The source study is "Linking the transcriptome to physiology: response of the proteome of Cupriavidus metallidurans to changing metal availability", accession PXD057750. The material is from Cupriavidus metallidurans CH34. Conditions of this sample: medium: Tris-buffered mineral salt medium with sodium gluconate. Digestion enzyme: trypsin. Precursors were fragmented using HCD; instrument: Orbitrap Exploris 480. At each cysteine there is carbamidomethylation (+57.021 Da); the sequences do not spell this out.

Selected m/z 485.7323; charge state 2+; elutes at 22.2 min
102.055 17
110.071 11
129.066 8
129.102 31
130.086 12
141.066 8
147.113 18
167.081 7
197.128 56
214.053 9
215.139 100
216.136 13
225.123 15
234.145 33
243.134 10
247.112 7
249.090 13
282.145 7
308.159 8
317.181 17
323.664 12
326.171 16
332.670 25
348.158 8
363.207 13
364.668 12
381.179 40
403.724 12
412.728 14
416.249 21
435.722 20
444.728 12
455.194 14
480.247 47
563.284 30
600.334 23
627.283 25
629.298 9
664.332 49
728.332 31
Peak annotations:
| m/z | ion |
|---|---|
| 147.113 | y1 +K |
| 234.145 | y2 +S |
| 381.179 | y3 +M[+15.9949] |
| 480.247 | y4 +V |
| 627.283 | y5 +M[+15.9949] |
| 728.332 | y6 +T |
| 364.668 | y6 2+ |
| 243.134 | b2 +EL |
| 129.102 | y1-H2O |
| 130.086 | y1-NH3 |
| 216.136 | y2-H2O |
| 317.181 | y3-CH4SO |
| 416.249 | y4-CH4SO |
| 563.284 | y5-CH4SO |
| 664.332 | y6-CH4SO |
| 332.670 | y6-CH4SO 2+ |
| 225.123 | b2-H2O |
| 326.171 | b3-H2O |
| 102.055 | a1 |
| 215.139 | a2 |
| 247.112 | internal-M[+15.9949]V |
| 249.090 | internal-TM[+15.9949] |
| 348.158 | internal-TM[+15.9949]V |
Matches:
1. ELTM[+15.9949]VM[+15.9949]SK (0.99)
Precursor error: -1.1 ppm
From protein: Extra-cytoplasmic Solute Receptor (bug, Q1LS60)
Organism: Cupriavidus metallidurans
Observed mass: 969.450 Da
Stretches of unproven order: E1-L2